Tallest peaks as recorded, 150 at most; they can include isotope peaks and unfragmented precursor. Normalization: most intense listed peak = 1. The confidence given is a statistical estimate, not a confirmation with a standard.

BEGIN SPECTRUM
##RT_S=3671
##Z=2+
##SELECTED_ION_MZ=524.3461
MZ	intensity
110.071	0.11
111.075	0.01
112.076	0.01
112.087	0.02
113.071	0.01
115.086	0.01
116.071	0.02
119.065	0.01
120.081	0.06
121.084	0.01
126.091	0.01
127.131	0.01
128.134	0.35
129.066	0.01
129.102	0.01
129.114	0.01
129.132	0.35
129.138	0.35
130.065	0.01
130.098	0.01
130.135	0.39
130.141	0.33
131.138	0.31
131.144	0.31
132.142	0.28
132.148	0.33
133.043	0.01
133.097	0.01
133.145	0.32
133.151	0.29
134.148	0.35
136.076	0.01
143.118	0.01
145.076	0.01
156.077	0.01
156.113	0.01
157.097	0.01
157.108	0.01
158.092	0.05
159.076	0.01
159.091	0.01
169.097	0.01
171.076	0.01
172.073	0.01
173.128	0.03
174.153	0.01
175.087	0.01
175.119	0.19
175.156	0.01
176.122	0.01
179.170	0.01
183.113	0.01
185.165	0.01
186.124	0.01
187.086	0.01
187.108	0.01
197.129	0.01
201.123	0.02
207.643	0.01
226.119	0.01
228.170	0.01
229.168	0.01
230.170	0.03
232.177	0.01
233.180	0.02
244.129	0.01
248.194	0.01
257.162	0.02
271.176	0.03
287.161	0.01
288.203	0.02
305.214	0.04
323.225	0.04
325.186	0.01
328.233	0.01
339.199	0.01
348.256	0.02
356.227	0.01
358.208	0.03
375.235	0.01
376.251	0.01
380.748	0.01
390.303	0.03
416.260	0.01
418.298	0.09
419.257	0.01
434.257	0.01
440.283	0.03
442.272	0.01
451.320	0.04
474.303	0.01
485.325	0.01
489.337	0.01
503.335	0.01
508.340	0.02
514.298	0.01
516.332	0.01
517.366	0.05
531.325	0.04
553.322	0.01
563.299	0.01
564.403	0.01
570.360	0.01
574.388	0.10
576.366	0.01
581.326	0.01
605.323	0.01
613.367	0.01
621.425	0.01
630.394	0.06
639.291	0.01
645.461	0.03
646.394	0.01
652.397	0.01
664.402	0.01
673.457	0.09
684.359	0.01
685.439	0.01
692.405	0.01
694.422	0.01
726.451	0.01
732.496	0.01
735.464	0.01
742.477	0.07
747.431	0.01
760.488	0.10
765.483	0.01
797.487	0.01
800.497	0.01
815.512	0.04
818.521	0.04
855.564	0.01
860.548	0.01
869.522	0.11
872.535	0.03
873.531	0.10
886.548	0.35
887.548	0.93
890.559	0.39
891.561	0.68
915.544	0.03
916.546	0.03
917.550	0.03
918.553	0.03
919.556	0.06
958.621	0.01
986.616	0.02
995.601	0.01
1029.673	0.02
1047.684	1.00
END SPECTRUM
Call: (tmtpro)-LVGVSLR
Probability: 99%
Modified residues: a TMTpro tag on the N-terminus
Theoretical neutral mass: 1046.6773 Da
Cleavages seen: 6 of 6
Organism: Rattus norvegicus
Order not shown by the fragments: none
Peaks accounted for:
  1047.684 parent
  130.135 reporter
  128.134 reporter
  129.138 reporter
  129.132 reporter
  134.148 reporter
  130.141 reporter
  132.148 reporter
  133.145 reporter
  131.144 reporter
  131.138 reporter
  133.151 reporter
  132.142 reporter
  175.119 y1
  574.388 b3
  760.488 b5
  418.298 b1
  673.457 b4
  742.477 b5-H2O
  630.394 y6
  517.366 b2
  158.092 y1-NH3
  305.214 whole tag
  531.325 y5
  358.208 y3-NH3
  271.176 y2-NH3
  390.303 a1
  645.461 a4
  288.203 y2
  112.087 imm R-NH3
  257.162 y5-H2O++
  375.235 y3
  613.367 y6-NH3
  514.298 y5-NH3
  855.564 b6-H2O
  732.496 a5
  157.108 y1-H2O
  474.303 y4
  129.114 imm R
  176.122 y1 iso1
  127.131 reporter

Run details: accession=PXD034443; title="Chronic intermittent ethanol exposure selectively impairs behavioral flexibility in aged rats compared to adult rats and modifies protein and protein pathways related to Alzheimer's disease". The sample was sourced from Rattus norvegicus. Sample details: material: hippocampus; time: aged (70 weeks old at start); tmt mix: ethanol gavage and water gavage rats; fraction: 5. Digestion protease: trypsin. Mass spectrometer used: Q Exactive HF.